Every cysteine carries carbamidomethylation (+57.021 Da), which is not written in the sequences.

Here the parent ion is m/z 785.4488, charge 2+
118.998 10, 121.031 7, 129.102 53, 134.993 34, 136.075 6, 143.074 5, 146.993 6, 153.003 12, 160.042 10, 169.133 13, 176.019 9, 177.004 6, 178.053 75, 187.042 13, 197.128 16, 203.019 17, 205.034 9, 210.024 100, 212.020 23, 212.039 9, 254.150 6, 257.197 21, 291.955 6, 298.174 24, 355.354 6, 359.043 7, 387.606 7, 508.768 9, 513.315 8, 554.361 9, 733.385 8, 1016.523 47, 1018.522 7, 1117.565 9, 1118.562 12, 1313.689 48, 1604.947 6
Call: KKPVTPWGYPALGR
Conf.: 90%
Mods: none | Precursor error: +0.2 ppm | Intensity explained: 28% | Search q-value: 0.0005 | Precursor neutral mass: 1568.883 Da | Order not fixed by the main ion series: P3-V4, P6-W7, G8-Y9, P10-R14
Labelled peaks:
118.998 10 = ?, 121.031 7 = ?, 129.102 53 = ?, 134.993 34 = ?, 136.075 6 = imm Y, 143.074 5 = ?, 146.993 6 = ?, 153.003 12 = ?, 160.042 10 = ?, 169.133 13 = ?, 176.019 9 = ?, 177.004 6 = ?, 178.053 75 = ?, 187.042 13 = ?, 197.128 16 = ?, 203.019 17 = ?, 205.034 9 = ?, 210.024 100 = ?, 212.020 23 = ?, 212.039 9 = ?, 254.150 6 = ?, 257.197 21 = b2, 291.955 6 = ?, 298.174 24 = internal-PVT, 355.354 6 = ?, 359.043 7 = ?, 387.606 7 = ?, 508.768 9 = y9 2+, 513.315 8 = y5, 554.361 9 = b5, 733.385 8 = y7, 1016.523 47 = y9, 1018.522 7 = ?, 1117.565 9 = y10, 1118.562 12 = ?, 1313.689 48 = y12, 1604.947 6 = ?

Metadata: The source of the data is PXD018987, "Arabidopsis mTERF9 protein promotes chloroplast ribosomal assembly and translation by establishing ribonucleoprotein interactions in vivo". The specimen is from Arabidopsis thaliana. Cleaved with trypsin. Note that the instrument was Q Exactive.